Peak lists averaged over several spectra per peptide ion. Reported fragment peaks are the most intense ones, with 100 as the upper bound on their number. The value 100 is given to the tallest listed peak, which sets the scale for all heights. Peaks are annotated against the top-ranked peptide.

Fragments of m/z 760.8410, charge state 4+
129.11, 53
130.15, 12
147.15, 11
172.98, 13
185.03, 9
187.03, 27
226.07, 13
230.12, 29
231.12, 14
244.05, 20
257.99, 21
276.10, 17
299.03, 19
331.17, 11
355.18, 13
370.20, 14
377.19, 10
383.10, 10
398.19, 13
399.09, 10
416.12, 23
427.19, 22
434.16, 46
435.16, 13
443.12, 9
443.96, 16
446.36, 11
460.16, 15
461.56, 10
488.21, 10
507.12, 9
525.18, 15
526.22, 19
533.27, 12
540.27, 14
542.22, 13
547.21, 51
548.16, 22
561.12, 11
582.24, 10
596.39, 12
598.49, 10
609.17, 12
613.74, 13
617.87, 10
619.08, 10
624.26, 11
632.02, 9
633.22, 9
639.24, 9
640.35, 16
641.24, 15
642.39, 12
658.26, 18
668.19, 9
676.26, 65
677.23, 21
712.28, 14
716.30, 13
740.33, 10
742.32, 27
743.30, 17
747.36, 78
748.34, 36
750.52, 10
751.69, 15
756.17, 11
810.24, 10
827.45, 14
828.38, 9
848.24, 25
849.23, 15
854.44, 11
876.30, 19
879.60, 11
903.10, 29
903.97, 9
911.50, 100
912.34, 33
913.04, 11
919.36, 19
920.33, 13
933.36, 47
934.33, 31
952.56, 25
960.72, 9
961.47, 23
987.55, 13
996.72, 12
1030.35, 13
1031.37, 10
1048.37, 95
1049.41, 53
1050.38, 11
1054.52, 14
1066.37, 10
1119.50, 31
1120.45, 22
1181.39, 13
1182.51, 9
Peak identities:
129.11  y_1-H2O
147.15  y_1
230.12  b_2
276.10  y_2
331.17  b_3
377.19  y_3
416.12  y_4-H2O
434.16  y_4
435.16  y_4 iso1
443.12  b_4-NH3
460.16  b_4
547.21  y_5
548.16  y_5 iso1
658.26  b_6-H2O or y_6-H2O
676.26  y_6 or b_6
747.36  y_7
748.34  y_7 iso1
848.24  b_8
849.23  b_8 iso1
854.44  b_16++
876.30  y_8
919.36  b_9
920.33  b_9 iso1
933.36  y_9
934.33  y_9 iso1
961.47  b_18++
1030.35  y_10-H2O
1048.37  y_10
1049.41  y_10 iso1
1054.52  b_20++
1066.37  b_10
1119.50  y_11
1120.45  y_11 iso1
1181.39  b_11
1182.51  b_11 iso1
Best candidate: TKTETDGDAM[+15.9949]DVDKPSN[+0.9840]VADGEAELGTEK
Reliability: secure
Theoretical neutral mass: 3039.3350 Da
Backbone bonds with an ion: 18 of 28
Residues the ladder does not order: T1-K2, T5-D8, V12-S16, N17-V18, A23-E24

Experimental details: Material from Zea mays was analysed. Fragmentation was done with HCD. Low-resolution MS/MS; allow 0.5 m/z on fragment masses.